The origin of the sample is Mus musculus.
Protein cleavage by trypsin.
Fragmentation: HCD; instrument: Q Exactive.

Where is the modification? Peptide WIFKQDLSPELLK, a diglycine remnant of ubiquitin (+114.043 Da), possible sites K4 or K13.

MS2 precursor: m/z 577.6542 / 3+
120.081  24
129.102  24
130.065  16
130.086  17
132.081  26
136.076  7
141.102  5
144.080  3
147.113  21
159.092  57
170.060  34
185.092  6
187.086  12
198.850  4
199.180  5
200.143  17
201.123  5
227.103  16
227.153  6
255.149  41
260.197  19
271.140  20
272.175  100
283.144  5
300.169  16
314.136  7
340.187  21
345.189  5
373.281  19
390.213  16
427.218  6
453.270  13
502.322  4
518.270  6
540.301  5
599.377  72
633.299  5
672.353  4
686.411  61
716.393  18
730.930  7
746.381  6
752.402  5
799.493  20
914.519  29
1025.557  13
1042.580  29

The assignment to K4 agrees with y5 at 599.377, y6 at 686.411 and y9 at 1042.580, while the assignment to K13 does not. WIFK[+114.0429]QDLSPELLK, with K4 as the site.

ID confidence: 99%
Ion assignments: 147.113 (y1 +K) | 260.197 (y2 +L) | 373.281 (y3 +L) | 502.322 (y4 +E) | 599.377 (y5 +P) | 686.411 (y6 +S) | 799.493 (y7 +L) | 914.519 (y8 +D) | 1042.580 (y9 +Q) | 716.393 (y11++ +FK[+114.0429]) | 300.169 (b2 +WI) | 345.189 (b4++ +FK[+114.0429]) | 129.102 (y1-H2O) | 130.086 (y1-NH3) | 1025.557 (y9-NH3) | 672.353 (b4-NH3) | 272.175 (a2) | 185.092 (internal SP) | 201.123 (internal LS) | 227.103 (internal PE) | 314.136 (internal SPE) | 340.187 (internal PEL) | 390.213 (internal FK[+114.0429]) | 427.218 (internal LSPE) | 453.270 (internal PELL) | 518.270 (internal FK[+114.0429]Q) | 633.299 (internal FK[+114.0429]QD) | 120.081 (imm. F) | 159.092 (imm. W)